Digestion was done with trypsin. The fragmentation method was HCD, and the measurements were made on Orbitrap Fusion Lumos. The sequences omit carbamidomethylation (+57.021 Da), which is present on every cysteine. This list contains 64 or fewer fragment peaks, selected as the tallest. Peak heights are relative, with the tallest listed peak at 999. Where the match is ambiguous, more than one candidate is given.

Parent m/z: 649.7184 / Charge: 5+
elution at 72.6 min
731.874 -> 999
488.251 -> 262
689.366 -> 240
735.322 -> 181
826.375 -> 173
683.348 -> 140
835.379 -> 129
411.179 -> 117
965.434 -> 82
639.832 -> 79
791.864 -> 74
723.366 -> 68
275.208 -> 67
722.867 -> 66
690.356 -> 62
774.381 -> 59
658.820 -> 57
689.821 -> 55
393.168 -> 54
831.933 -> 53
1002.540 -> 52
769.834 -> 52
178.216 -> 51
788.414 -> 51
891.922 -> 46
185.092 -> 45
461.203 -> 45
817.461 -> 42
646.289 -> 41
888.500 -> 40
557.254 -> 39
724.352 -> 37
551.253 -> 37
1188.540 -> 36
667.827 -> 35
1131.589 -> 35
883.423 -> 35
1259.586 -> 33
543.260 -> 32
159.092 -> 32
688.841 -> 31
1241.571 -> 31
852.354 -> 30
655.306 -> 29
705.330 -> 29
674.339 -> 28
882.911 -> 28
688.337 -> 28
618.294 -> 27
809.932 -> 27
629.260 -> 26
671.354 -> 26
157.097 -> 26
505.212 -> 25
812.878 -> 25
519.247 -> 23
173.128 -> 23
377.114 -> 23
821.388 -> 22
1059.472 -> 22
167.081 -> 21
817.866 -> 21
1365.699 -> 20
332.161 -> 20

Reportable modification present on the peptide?
No reportable modification.

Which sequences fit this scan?
WSHPPSCIKTDCLSLPSFENAKPMGEKK
Certainty: high, 99%

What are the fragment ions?
275.208 = y(2); 689.366 = y(6); 817.461 = y(7); 888.500 = y(8); 1002.540 = y(9); 1131.589 = y(10); 639.832 = y(11) 2+; 1365.699 = y(12); 683.348 = y(12) 2+; 731.874 = y(13) 2+; 488.251 = y(13) 3+; 788.414 = y(14) 2+; 831.933 = y(15) 2+; 411.179 = b(3); 852.354 = b(7); 965.434 = b(8); 655.306 = b(11) 2+; 735.322 = b(12) 2+; 791.864 = b(13) 2+; 835.379 = b(14) 2+; 557.254 = b(14) 3+; 891.922 = b(15) 2+; 705.330 = b(18) 3+; 671.354 = y(6)-H2O; 674.339 = y(12)-H2O 2+; 722.867 = y(13)-H2O 2+; 723.366 = y(13)-NH3 2+; 393.168 = b(3)-H2O; 826.375 = b(14)-H2O 2+; 882.911 = b(15)-H2O 2+; 157.097 = internal-PS-CO; 167.081 = internal-PS-H2O; 185.092 = internal-PS; 332.161 = internal-PSF; 377.114 = internal-TDC; 461.203 = internal-PSFE; 505.212 = internal-KTDC; 543.260 = internal-PMGEK; 646.289 = internal-PSFENA; 159.092 = imm. W

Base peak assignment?
m/z 731.874 corresponds to y(13) 2+, i.e. the last 13 residues (PSFENAKPMGEKK), charge 2+.

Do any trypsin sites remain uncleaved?
Uncut after K9 and K27; total 2.

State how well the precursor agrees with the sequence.
Error in ppm: +1.3 (calculated m/z 649.7176).

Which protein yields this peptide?
Complement factor H (CFH, H9H3P6), residues 978 to 1005 (other genes whose proteins hold it: 1).